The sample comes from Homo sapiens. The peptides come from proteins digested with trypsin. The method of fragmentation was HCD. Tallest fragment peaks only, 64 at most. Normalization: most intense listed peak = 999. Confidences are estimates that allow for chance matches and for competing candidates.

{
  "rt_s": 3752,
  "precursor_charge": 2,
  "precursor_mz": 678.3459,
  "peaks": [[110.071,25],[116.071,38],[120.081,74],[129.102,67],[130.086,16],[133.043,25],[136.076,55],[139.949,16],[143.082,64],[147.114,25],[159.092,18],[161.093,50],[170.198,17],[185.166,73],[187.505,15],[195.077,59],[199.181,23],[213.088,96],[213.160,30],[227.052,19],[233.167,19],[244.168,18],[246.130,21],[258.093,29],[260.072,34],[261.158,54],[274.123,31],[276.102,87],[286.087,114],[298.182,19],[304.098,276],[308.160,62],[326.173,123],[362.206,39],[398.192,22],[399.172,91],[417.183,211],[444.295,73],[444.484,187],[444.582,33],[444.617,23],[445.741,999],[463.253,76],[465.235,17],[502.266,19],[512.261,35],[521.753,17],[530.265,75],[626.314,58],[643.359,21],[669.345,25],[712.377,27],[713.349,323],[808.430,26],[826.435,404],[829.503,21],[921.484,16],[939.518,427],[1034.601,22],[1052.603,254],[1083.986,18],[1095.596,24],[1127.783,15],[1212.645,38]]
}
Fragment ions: 116.071 = a1; 129.102 = y1-H2O; 130.086 = y1-NH3; 133.043 = imm. C(cam); 136.076 = imm. Y; 147.114 = y1; 246.130 = int. C(cam)L-CO; 261.158 = y2; 274.123 = int. C(cam)L; 276.102 = a2; 286.087 = b2-H2O; 304.098 = b2; 362.206 = y3; 399.172 = b3-H2O; 417.183 = b3; 463.253 = y4; 465.235 = int. ISYT; 512.261 = b4-H2O; 530.265 = b4; 626.314 = y5; 669.345 = p-H2O²⁺; 712.377 = b6-H2O; 713.349 = y6; 808.430 = y7-H2O; 826.435 = y7; 939.518 = y8; 1034.601 = y9-H2O; 1052.603 = y9; 1212.645 = y10
Match: (ac)-TC(cam)LLISYTTNK
Probability: 99%
Theoretical neutral mass: 1354.6803 Da | Error: -2.2 ppm | Explained intensity: 56% | Organism: Homo sapiens | Stretches of unproven order: none